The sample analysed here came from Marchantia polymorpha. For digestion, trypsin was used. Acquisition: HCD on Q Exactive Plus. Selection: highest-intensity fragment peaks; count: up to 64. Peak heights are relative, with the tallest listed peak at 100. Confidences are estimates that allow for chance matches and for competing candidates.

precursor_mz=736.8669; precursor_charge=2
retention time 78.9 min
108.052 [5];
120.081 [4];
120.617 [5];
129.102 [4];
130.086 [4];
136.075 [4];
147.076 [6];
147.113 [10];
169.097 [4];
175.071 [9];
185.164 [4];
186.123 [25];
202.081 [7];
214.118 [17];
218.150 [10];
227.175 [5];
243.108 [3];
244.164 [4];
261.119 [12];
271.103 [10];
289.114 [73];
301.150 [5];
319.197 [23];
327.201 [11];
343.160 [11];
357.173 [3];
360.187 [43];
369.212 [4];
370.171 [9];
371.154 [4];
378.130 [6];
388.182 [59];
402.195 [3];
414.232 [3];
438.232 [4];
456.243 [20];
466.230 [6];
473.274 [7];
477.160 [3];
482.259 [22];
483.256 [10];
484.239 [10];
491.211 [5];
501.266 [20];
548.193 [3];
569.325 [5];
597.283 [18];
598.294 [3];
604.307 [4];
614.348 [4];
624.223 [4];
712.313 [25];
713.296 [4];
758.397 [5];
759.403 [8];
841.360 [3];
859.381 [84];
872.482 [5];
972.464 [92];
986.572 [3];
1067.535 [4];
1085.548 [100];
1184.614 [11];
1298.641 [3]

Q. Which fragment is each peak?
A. 147.113 y1 +K | 218.150 y2 +A | 319.197 y3 +T | 482.259 y4 +Y | 597.283 y5 +D | 712.313 y6 +D | 859.381 y7 +F | 972.464 y8 +L | 1085.548 y9 +L | 1184.614 y10 +V | 175.071 b2 +SS | 289.114 b3 +N | 388.182 b4 +V | 501.266 b5 +L | 614.348 b6 +L | 129.102 y1-18 | 130.086 y1-17 | 1067.535 y9-18 | 271.103 b3-18 | 370.171 b4-18 | 371.154 b4-17 | 483.256 b5-18 | 484.239 b5-17 | 147.076 a2 | 261.119 a3 | 360.187 a4 | 473.274 a5 | 186.123 int. NV-28 | 202.081 int. SN | 214.118 int. NV | 227.175 int. LL | 301.150 int. SNV | 327.201 int. NVL | 378.130 int. FDD | 414.232 int. SNVL | 491.211 int. LFDD | 120.081 immonium F | 136.075 immonium Y

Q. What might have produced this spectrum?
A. SSNVLLFDDYTAK (confident, 99%)